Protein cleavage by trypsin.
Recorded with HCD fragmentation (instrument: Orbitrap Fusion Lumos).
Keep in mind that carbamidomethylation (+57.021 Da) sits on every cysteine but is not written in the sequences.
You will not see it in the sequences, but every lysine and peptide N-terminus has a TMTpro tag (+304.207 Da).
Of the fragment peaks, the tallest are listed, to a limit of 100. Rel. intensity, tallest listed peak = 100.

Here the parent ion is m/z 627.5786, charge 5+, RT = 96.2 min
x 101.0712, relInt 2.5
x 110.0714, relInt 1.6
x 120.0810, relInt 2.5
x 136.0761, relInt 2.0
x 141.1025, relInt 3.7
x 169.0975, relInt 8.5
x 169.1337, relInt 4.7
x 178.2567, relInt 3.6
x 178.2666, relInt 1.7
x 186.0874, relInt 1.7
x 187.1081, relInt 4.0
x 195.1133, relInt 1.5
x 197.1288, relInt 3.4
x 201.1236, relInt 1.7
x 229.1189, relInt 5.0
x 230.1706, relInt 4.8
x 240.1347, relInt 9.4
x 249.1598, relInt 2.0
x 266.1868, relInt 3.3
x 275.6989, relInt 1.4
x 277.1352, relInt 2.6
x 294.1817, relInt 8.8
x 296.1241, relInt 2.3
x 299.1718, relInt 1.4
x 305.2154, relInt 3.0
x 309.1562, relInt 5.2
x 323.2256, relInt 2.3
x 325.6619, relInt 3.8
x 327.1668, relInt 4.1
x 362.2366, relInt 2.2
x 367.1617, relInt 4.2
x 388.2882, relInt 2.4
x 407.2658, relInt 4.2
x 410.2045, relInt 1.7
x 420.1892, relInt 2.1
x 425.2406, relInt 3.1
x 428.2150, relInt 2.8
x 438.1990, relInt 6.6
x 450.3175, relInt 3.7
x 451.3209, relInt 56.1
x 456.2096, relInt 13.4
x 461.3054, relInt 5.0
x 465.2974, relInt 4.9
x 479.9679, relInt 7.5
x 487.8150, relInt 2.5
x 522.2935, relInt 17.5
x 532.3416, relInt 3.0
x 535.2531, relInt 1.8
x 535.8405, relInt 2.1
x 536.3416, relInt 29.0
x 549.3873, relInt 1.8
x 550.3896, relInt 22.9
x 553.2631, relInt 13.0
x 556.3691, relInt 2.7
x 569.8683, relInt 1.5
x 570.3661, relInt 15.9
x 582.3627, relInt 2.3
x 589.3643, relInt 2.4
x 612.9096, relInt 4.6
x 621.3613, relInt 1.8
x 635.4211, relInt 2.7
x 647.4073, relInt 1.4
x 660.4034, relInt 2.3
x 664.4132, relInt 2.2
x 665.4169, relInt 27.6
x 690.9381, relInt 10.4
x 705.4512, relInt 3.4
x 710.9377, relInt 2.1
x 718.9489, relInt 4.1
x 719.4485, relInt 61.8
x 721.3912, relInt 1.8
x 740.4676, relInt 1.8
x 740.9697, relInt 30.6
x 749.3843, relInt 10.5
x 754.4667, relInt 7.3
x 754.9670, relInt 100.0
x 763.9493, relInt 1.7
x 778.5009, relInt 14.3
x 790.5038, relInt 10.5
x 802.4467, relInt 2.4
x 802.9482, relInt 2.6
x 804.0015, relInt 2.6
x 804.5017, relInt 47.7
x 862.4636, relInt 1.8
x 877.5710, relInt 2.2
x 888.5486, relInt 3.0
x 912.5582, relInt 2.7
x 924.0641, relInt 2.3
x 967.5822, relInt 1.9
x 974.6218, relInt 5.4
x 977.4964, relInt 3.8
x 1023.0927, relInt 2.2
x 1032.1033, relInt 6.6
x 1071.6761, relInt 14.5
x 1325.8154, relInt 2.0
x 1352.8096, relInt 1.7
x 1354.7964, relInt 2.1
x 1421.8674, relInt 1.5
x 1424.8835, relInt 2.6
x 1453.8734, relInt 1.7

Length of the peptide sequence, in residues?
Number of residues: 26.

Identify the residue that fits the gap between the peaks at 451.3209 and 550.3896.
Peak-to-peak difference 99.0687; matches valine (V), residue mass 99.0684.

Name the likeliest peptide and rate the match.
GVAGALRPLLQGAVPAASEPPVLDVK (near certain, 99%)

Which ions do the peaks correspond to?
{"b13^2+": 754.9670, "b12^2+": 719.4485, "y1": 451.3209, "b14^2+": 804.5017, "y7^2+": 536.3416, "y3": 665.4169, "y2": 550.3896, "int PPVLD": 522.2935, "b9^2+": 570.3661, "y7": 1071.6761, "y4": 778.5009, "int PAASE": 456.2096, "int PAASEP": 553.2631, "b11^2+": 690.9381, "int PAA": 240.1347, "int PPV": 294.1817, "int PA": 169.0975, "b19^2+": 1032.1033, "y6": 974.6218, "int LD": 229.1189, "b2": 461.3054, "b7^2+": 465.2974, "int VP-CO": 169.1337, "int PPVL": 407.2658, "int PAAS": 327.1668, "int PA-CO": 141.1025, "int VP": 197.1288, "int PVLD": 425.2406, "b3": 532.3416, "b16^2+": 888.5486, "intact tag": 305.2154, "b7-NH3": 912.5582, "imm Q": 101.0712, "y6^2+": 487.8150, "b4": 589.3643, "b17^2+": 924.0641, "b5": 660.4034, "y5": 877.5710, "b19-H2O^2+": 1023.0927, "b1": 362.2366, "b12-NH3^2+": 710.9377, "b18^2+": 967.5822, "int PPVLDV": 621.3613, "int LD-CO": 201.1236, "y12^2+": 763.9493, "int QG": 186.0874, "int PP": 195.1133, "y2^2+": 275.6989, "int LQG": 299.1718, "y3-H2O": 647.4073}

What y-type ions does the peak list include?
y1, y2, y3, y4, y5, y6, y7 and y12.

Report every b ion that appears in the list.
b1, b2, b3, b4, b5, b7, b9, b11, b12, b13, b14, b16, b17, b18 and b19.

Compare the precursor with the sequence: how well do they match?
From the calculated m/z, 627.5777, an error of +1.5 ppm follows.

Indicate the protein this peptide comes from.
Cytochrome b-c1 complex subunit Rieske, mitochondrial (Uqcrfs1, Q9CR68), residues 21 to 46.